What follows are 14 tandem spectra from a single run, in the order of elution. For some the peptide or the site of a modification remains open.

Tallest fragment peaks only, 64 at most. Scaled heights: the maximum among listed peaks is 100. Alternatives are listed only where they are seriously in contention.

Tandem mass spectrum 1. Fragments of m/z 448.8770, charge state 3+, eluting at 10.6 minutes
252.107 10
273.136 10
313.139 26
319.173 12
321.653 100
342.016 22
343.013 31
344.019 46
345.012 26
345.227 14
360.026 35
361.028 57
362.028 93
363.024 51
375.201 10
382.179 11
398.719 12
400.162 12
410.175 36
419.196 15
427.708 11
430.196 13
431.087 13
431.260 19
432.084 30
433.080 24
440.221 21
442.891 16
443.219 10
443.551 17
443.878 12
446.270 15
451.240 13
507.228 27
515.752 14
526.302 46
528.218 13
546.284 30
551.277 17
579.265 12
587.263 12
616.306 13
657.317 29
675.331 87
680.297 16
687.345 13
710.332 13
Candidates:
* ASHNPYEDNGIK [very likely, 90%]
Share of listed intensity explained: 20%
Cleavages seen: 5 of 11
Fragment assignments:
| m/z | ion |
|---|---|
| 675.331 | y6 |
| 410.175 | b4 |
| 546.284 | y5 |
| 657.317 | y6-18 |
| 507.228 | b5 |
| 431.260 | y4 |
| 382.179 | a4 |

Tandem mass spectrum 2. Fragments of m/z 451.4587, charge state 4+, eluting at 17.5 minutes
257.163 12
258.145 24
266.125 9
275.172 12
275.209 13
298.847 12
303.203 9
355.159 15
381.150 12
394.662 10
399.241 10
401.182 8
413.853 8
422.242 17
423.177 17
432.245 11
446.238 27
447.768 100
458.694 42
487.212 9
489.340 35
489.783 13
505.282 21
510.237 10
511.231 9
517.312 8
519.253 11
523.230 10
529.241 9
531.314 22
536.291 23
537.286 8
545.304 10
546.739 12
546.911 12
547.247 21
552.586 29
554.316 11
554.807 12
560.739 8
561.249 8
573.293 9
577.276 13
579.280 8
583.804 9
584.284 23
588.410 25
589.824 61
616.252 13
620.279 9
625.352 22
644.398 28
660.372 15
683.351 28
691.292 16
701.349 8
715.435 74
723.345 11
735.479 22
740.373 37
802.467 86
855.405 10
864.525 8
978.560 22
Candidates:
* FAGHDYKEN[Deamidated]GFNFQK [very likely, 95%]
Share of listed intensity explained: 25%
Cleavages seen: 8 of 14
Fragment assignments:
| m/z | ion |
|---|---|
| 740.373 | y6 |
| 552.586 | y14^3 |
| 683.351 | y5 |
| 258.145 | y2-17 |
| 536.291 | y4 |
| 423.177 | b11^3 |
| 422.242 | y3 |
| 691.292 | b6 |
| 355.159 | b9^3 |
| 381.150 | internal AGHD |
| 275.172 | y2 |
| 257.163 | y2-18 |
| 519.253 | y4-17 |
| 723.345 | y6-17 |
| 855.405 | y7 |
| 523.230 | b9-18^2 |
| 266.125 | internal AGH |
| 401.182 | b7-18^2 |
| 560.739 | b10^2 |

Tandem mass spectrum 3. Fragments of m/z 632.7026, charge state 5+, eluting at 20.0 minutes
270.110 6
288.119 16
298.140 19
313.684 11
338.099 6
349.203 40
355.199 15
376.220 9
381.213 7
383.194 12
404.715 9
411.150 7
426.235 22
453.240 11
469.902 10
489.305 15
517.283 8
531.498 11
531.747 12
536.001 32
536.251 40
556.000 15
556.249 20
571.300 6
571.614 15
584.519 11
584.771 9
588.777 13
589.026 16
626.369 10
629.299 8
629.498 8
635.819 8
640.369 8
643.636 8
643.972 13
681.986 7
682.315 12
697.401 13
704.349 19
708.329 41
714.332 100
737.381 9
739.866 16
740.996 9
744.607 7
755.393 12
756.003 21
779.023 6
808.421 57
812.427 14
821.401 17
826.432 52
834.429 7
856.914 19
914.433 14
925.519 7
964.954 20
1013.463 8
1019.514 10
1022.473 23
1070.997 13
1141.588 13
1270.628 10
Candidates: not identified

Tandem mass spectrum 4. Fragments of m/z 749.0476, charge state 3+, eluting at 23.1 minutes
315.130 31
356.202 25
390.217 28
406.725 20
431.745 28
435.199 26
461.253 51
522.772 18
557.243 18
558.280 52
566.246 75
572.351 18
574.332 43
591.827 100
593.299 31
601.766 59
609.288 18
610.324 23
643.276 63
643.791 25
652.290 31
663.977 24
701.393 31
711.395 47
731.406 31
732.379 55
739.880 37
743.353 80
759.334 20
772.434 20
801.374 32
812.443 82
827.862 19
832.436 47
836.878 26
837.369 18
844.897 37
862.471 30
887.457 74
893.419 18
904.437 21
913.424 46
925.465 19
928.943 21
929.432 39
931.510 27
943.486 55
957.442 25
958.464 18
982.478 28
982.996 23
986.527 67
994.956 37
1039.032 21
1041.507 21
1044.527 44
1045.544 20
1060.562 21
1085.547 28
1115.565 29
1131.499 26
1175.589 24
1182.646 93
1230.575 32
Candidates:
* APINVDKANFN[Deamidated]EVMAQQNLK [likely, 80%]
* APINVDKAN[Deamidated]FNEVMAQQNLK [long shot, 10%]
The peaks do not settle the modification site.
Fragment assignments, taking the likeliest candidate:
| m/z | ion |
|---|---|
| 832.436 | y7 |
| 701.393 | y6 |
| 593.299 | b11^2 |
| 982.478 | y17^2 |
| 931.510 | y8 |
| 1175.589 | y10 |
| 610.324 | b6 |
| 1039.032 | y18^2 |
| 1060.562 | y9 |
| 1041.507 | b19-17^2 |
| 925.465 | y16^2 |

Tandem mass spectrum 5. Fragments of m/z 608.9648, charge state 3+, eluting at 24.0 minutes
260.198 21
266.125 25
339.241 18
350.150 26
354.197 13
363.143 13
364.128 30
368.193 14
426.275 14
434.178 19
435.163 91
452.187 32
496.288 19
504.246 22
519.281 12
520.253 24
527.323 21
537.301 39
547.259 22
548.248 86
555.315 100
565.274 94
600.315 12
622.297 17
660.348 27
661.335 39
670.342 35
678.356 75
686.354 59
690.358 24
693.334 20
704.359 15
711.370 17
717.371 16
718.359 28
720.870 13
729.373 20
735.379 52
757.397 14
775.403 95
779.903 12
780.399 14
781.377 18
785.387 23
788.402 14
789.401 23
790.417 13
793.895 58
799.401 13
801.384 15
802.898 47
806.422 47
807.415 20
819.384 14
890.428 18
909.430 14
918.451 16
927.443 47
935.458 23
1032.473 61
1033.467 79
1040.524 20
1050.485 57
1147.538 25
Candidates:
* QHDALLGAEDPKLSEMA [near certain, 99%]
Share of listed intensity explained: 70%
Cleavages seen: 10 of 16
Fragment assignments:
| m/z | ion |
|---|---|
| 555.315 | internal PKLSE |
| 775.403 | y7 |
| 565.274 | b5 |
| 435.163 | b4-17 |
| 548.248 | b5-17 |
| 1033.467 | b10-17 |
| 678.356 | b6 |
| 1032.473 | b10-18 |
| 686.354 | b13-17^2 |
| 793.895 | b15-18^2 |
| 1050.485 | b10 |
| 735.379 | b7 |
| 802.898 | b15^2 |
| 806.422 | b8 |
| 661.335 | b6-17 |
| 452.187 | b4 |
| 364.128 | b3-17 |
| 718.359 | b7-17 |
| 660.348 | b6-18 |
| 266.125 | b2 |
| 1147.538 | b11 |
| 935.458 | b9 |
| 547.259 | b5-18 |
| 729.373 | b14-18^2 |
| 434.178 | b4-18 |
| 890.428 | y8 |
| 339.241 | internal PKL |
| 622.297 | y12-17^2 |
| 717.371 | b7-18 |
| 368.193 | b7^2 |
| 757.397 | y7-18 |
| 788.402 | b8-18 |
| 363.143 | b3-18 |

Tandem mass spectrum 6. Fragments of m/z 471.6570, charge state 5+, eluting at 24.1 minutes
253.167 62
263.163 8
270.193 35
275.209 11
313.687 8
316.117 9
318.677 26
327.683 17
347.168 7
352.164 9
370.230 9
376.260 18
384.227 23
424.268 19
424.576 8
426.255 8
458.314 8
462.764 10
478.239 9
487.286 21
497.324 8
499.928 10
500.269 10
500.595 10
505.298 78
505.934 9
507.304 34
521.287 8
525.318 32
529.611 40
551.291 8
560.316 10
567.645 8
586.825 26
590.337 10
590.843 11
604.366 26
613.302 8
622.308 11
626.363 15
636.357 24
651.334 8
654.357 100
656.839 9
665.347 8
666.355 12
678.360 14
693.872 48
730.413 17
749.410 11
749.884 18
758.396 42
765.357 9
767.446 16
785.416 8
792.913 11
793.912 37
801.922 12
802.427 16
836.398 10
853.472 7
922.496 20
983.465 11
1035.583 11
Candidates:
* LRPGTELAEDVHLGNFVETKK via the M+1 peak [near certain, 99%]
Share of listed intensity explained: 76%
Cleavages seen: 16 of 20
Fragment assignments:
| m/z | ion |
|---|---|
| 654.357 | b6 |
| 505.298 | y4 |
| 253.167 | b2-17 |
| 693.872 | y12^2 |
| 758.396 | y13^2 |
| 529.611 | y14^3 |
| 793.912 | y14^2 |
| 270.193 | b2 |
| 507.304 | b5-18 |
| 525.318 | b5 |
| 604.366 | y5 |
| 318.677 | b6-18^2 |
| 586.825 | y10^2 |
| 636.357 | y11^2 |
| 384.227 | b7^2 |
| 487.286 | y4-18 |
| 922.496 | y8 |
| 424.268 | b4 |
| 376.260 | y3 |
| 749.884 | y13-17^2 |
| 327.683 | b6^2 |
| 802.427 | b15^2 13C |
| 767.446 | b7 |
| 626.363 | a6 |
| 801.922 | b15^2 |
| 792.913 | b15-18^2 |
| 1035.583 | y9 |
| 275.209 | y2 |
| 352.164 | internal DVH |
| 316.117 | internal AED |
| 505.934 | y13^3 |
| 263.163 | b5^2 |
| 497.324 | a5 |
| 424.576 | y11^3 |
| 651.334 | b12-17^2 |

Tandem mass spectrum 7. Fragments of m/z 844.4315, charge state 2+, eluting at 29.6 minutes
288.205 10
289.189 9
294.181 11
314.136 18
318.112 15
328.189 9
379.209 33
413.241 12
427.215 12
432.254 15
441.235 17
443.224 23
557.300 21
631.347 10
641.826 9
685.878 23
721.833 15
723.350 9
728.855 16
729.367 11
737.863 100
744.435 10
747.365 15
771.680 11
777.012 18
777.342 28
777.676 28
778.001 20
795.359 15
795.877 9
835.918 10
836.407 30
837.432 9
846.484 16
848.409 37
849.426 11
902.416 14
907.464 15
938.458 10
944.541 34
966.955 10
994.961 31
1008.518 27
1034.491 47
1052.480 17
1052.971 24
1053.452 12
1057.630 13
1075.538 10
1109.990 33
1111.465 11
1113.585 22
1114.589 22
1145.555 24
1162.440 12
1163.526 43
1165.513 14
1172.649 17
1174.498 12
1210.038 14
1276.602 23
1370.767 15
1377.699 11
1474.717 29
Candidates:
* MADPTDLVTLDQVAAK [very likely, 90%]
Share of listed intensity explained: 13%
Cleavages seen: 7 of 15
Fragment assignments:
| m/z | ion |
|---|---|
| 944.541 | y9 |
| 685.878 | y13^2 |
| 1172.649 | y11 |
| 318.112 | b3 |
| 1370.767 | y13 |
| 1057.630 | y10 |
| 631.347 | y6 |
| 744.435 | y7 |
| 835.918 | precursor-17^2 |
| 289.189 | y3 |

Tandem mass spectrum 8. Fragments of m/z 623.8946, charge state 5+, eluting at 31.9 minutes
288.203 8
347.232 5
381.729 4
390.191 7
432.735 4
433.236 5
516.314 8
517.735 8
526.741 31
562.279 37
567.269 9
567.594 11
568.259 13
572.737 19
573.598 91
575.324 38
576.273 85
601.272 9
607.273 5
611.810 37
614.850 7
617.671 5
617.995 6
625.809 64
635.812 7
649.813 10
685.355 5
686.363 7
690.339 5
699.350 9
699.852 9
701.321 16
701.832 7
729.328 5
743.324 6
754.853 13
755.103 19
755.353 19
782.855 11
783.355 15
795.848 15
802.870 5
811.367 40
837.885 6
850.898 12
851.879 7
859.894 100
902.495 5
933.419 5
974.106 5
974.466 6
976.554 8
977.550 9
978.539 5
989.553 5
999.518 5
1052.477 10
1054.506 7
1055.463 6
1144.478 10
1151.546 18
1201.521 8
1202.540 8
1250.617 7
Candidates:
* VPGGPNVRDDSGVFPGYTVPNVYDPMISK with a calcium ion in place of two protons (+37.947 Da) (unlocalised) [toss-up, 40%]
Fragment assignments:
| m/z | ion |
|---|---|
| 859.894 | y15^2 |
| 576.273 | b12^2 |
| 625.809 | b13^2 |
| 811.367 | y14^2 |
| 575.324 | y5 |
| 1151.546 | b12 |
| 701.321 | y12^2 |
| 783.355 | y13^2 13C |
| 850.898 | y15-18^2 |
| 782.855 | y13^2 |
| 601.272 | y10^2 |
| 699.852 | b14^2 13C |
| 699.350 | b14^2 |
| 567.269 | b12-18^2 |
| 1201.521 | y10 |
| 1250.617 | b13 |
| 1054.506 | b21-18^2 |
| 974.466 | y17-17^2 |
| 690.339 | b14-18^2 |
| 347.232 | y3 |
| 933.419 | y16^2 |

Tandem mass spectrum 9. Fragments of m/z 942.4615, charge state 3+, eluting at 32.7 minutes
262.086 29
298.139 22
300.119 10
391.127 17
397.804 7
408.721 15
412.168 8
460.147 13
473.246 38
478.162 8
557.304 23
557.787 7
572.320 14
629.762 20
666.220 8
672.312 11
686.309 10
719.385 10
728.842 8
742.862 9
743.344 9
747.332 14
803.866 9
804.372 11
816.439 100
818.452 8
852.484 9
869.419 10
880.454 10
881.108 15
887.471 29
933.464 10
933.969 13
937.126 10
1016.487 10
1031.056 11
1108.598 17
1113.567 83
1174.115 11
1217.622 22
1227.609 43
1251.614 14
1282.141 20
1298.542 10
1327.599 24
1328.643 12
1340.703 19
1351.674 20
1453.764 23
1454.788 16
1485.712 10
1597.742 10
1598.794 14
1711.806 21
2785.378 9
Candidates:
* TC[Carbamidomethyl]ESMGVQEVHIIINPEAPFVPNSR via the M+1 peak [near certain, 99%]
Share of listed intensity explained: 63%
Cleavages seen: 16 of 24
Fragment assignments:
| m/z | ion |
|---|---|
| 816.439 | y7 |
| 1113.567 | y10 |
| 1227.609 | y11 |
| 473.246 | y4 |
| 262.086 | b2 |
| 887.471 | y8 |
| 1453.764 | y13 |
| 298.139 | internal PEA |
| 1217.622 | y22^2 |
| 1711.806 | b15 |
| 1282.141 | b23^2 |
| 629.762 | b11^2 |
| 1340.703 | y12 |
| 1108.598 | y20^2 |
| 391.127 | b3 |
| 408.721 | y7^2 |
| 572.320 | y5 |
| 460.147 | b4-18 |
| 1174.115 | y21^2 |
| 719.385 | y6 |
| 1597.742 | b14 |
| 686.309 | b12^2 |
| 742.862 | b13^2 |
| 666.220 | b6 |
| 478.162 | b4 |

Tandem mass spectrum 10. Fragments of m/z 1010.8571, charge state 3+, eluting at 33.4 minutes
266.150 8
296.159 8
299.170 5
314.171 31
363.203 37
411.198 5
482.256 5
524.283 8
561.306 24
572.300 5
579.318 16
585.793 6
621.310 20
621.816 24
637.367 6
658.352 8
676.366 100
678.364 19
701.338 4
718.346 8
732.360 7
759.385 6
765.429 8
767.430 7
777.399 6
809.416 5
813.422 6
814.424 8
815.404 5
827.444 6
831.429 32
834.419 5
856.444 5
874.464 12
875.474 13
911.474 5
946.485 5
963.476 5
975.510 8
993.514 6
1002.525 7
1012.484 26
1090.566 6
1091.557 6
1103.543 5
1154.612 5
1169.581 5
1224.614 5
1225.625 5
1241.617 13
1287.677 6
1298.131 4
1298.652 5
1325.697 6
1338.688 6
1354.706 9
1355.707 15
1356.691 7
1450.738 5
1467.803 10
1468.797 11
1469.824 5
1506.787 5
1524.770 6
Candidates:
* VLGM[Oxidation]ATELPQNAIIQGTSVDTPTPPPAPTP via the M+1 peak [very likely, 90%]
Share of listed intensity explained: 63%
Cleavages seen: 11 of 29
Fragment assignments:
| m/z | ion |
|---|---|
| 676.366 | y7 |
| 363.203 | internal PPPA |
| 831.429 | b8 |
| 314.171 | y3 |
| 561.306 | y6-18 |
| 579.318 | y6 |
| 1355.707 | b13 13C |
| 1241.617 | b12 |
| 875.474 | y9 13C |
| 874.464 | y9 |
| 1468.797 | b14 13C |
| 1467.803 | b14 |
| 1354.706 | b13 |
| 524.283 | internal PQNAI |
| 658.352 | y7-18 |
| 718.346 | b7 |
| 296.159 | y3-18 |
| 814.424 | b8-18 13C |
| 266.150 | internal PPA |
| 975.510 | y10 |
| 767.430 | b8-64 |
| 637.367 | internal PQNAII |
| 813.422 | b8-18 |
| 1225.625 | b12-17 13C |
| 1224.614 | b12-17 |
| 411.198 | internal PQNA |
| 1450.738 | b14-17 |
| 299.170 | internal NAI |
| 482.256 | y5 |
| 856.444 | y9-18 |

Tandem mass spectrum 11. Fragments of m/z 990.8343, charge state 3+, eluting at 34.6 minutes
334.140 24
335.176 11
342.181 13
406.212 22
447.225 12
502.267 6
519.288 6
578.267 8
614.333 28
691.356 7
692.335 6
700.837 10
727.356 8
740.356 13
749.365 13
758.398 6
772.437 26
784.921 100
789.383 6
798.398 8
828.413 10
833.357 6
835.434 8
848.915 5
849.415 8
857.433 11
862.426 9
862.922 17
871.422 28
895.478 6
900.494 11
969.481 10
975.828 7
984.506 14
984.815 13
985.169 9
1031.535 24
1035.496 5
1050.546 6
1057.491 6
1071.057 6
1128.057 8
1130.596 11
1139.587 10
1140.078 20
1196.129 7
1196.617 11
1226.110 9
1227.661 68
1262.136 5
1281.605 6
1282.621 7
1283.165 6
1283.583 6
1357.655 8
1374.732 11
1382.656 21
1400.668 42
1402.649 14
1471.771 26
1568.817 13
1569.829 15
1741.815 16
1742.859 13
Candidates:
* AFDLMLHNDKNTPPFPVMQGPVIAMGK via the M+2 peak [near certain, 99%]
Share of listed intensity explained: 77%
Cleavages seen: 18 of 26
Fragment assignments:
| m/z | ion |
|---|---|
| 784.921 | y15^2 |
| 1227.661 | y12 |
| 1400.668 | b12 |
| 614.333 | y12^2 |
| 871.422 | b15^2 |
| 1471.771 | y14 |
| 772.437 | y8 |
| 334.140 | b3 |
| 1031.535 | y10 |
| 406.212 | y4 |
| 1382.656 | b12-18 |
| 862.922 | b15-17^2 |
| 1741.815 | b15 |
| 1569.829 | y15 13C |
| 984.506 | precursor-17^3 |
| 740.356 | b13-18^2 |
| 1568.817 | y15 |
| 749.365 | b13^2 |
| 342.181 | internal PPF |
| 447.225 | b4 |
| 335.176 | y3 |
| 900.494 | y9 |
| 1374.732 | y13 |
| 1130.596 | y11 |
| 1139.587 | y21^2 |
| 700.837 | b12^2 |
| 828.413 | b7 |
| 969.481 | b17^2 |
| 862.426 | b15-18^2 |
| 578.267 | b5 |
| 835.434 | y16^2 |
| 1196.129 | y22^2 |
| 691.356 | b6 |
| 502.267 | y5-17 |
| 692.335 | b12-17^2 |
| 1071.057 | y20^2 |
| 1281.605 | b11-18 |
| 519.288 | y5 |
| 789.383 | b14-17^2 |
| 1057.491 | b9 |

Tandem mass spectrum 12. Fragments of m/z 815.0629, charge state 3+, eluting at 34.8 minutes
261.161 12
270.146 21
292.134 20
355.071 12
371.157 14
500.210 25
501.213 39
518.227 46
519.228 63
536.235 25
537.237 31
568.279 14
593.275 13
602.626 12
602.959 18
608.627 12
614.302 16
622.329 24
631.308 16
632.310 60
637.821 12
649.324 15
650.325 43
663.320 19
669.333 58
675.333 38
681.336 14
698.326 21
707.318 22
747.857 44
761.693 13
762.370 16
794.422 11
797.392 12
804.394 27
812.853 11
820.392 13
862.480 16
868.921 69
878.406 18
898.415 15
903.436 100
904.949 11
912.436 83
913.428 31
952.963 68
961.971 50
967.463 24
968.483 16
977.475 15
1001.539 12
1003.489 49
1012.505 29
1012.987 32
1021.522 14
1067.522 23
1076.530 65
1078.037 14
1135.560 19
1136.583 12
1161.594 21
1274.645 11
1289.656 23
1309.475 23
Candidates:
* VEDGKEESVDVHAVLESVTQMAA [very likely, 90%]
Share of listed intensity explained: 41%
Cleavages seen: 8 of 22
Fragment assignments:
| m/z | ion |
|---|---|
| 903.436 | b17-18^2 |
| 912.436 | b17^2 |
| 868.921 | b16^2 |
| 952.963 | b18-18^2 |
| 1076.530 | b20^2 |
| 961.971 | b18^2 |
| 1003.489 | b19-18^2 |
| 747.857 | b14^2 |
| 1012.987 | y19-18^2 |
| 1012.505 | b19^2 |
| 804.394 | b15^2 |
| 536.235 | b10-17^2 |
| 1067.522 | b20-18^2 |
| 698.326 | b13^2 |
| 292.134 | y3 |
| 820.392 | y16-17^2 |

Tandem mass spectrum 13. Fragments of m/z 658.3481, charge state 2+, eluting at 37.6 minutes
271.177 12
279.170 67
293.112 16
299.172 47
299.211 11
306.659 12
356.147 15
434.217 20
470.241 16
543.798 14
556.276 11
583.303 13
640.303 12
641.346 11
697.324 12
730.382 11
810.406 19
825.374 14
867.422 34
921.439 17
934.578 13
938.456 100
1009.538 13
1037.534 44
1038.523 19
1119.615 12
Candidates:
* LGNPEEVAGAVLF [very likely, 90%]
Share of listed intensity explained: 63%
Cleavages seen: 5 of 12
Fragment assignments:
| m/z | ion |
|---|---|
| 938.456 | b10 |
| 279.170 | y2 |
| 299.172 | internal VAGA |
| 1037.534 | b11 |
| 867.422 | b9 |
| 810.406 | b8 |
| 921.439 | b10-17 |
| 356.147 | internal PEE |
| 1009.538 | a11 |
| 640.303 | b6 |

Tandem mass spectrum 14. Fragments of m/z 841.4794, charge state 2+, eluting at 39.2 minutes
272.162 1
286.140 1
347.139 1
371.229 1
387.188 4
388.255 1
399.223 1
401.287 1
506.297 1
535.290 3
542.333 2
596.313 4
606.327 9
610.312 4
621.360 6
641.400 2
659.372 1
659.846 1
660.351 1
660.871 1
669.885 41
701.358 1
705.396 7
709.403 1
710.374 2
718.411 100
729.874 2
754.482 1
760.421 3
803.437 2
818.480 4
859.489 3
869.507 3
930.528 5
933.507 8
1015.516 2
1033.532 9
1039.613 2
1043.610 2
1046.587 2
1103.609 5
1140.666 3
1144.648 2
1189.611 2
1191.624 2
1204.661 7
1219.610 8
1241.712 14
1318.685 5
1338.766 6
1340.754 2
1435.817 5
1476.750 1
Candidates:
* FVPPPTLAVTEELLR [near certain, 99%]
Share of listed intensity explained: 62%
Cleavages seen: 10 of 14
Fragment assignments:
| m/z | ion |
|---|---|
| 718.411 | y13^2 |
| 669.885 | y12^2 |
| 1241.712 | y11 |
| 1338.766 | y12 |
| 621.360 | y11^2 |
| 930.528 | y8 |
| 1435.817 | y13 |
| 859.489 | y7 |
| 760.421 | y6 |
| 1043.610 | y9 |
| 1144.648 | y10 |
| 709.403 | y13-18^2 |
| 506.297 | internal PPPTL |
| 401.287 | y3 |
| 272.162 | internal AVT |
| 659.372 | y5 |

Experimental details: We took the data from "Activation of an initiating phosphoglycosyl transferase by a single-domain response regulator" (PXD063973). Material from Myxococcus xanthus DK 1622 was analysed. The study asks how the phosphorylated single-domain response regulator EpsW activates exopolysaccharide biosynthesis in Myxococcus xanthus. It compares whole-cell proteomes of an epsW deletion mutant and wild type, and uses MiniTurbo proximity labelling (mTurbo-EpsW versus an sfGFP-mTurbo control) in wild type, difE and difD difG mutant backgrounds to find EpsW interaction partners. Sample details: strain: DK1622 background; material: cells. Protease used: trypsin. Fragmentation was carried out by HCD, with Orbitrap Exploris 480 as the instrument.